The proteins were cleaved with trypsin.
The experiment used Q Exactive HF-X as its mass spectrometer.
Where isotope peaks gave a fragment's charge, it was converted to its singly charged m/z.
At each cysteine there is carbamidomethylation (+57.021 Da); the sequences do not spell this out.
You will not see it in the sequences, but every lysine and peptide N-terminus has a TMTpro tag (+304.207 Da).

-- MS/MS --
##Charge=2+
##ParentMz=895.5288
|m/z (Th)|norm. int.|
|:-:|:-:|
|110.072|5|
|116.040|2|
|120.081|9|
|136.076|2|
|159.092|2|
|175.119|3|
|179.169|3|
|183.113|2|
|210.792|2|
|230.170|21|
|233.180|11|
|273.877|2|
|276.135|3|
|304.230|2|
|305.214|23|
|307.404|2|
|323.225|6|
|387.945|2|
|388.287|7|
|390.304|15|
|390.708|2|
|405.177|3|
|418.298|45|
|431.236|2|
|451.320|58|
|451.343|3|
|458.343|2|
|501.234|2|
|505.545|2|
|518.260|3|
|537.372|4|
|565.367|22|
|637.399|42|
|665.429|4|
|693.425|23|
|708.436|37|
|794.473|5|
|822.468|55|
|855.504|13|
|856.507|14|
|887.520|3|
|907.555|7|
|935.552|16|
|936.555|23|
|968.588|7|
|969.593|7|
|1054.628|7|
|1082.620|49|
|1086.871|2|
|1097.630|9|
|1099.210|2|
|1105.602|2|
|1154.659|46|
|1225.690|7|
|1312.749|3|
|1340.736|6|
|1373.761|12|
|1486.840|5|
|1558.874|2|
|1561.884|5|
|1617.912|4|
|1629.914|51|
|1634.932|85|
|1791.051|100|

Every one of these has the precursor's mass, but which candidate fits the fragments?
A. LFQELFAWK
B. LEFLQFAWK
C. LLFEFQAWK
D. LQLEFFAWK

Which one? A, LFQELFAWK. b and y ions that find a matching peak: 13 for A, 7 for B, 5 for C and 7 for D.

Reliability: 99%
Peak assignments: 451.320 -> y1; 822.468 -> b4; 1082.620 -> b6; 418.298 -> b1; 637.399 -> y2; 708.436 -> y3; 305.214 -> cleaved tag; 693.425 -> b3; 565.367 -> b2; 935.552 -> b5; 390.304 -> a1; 855.504 -> y4; 120.081 -> immonium F; 1097.630 -> y6; 1225.690 -> y7; 1054.628 -> a6; 907.555 -> a5; 969.593 -> y5 isotope; 968.588 -> y5; 794.473 -> a4; 537.372 -> a2; 665.429 -> a3; 405.177 -> internal-FQE; 276.135 -> internal-FQ; 518.260 -> internal-FQEL; 159.092 -> immonium W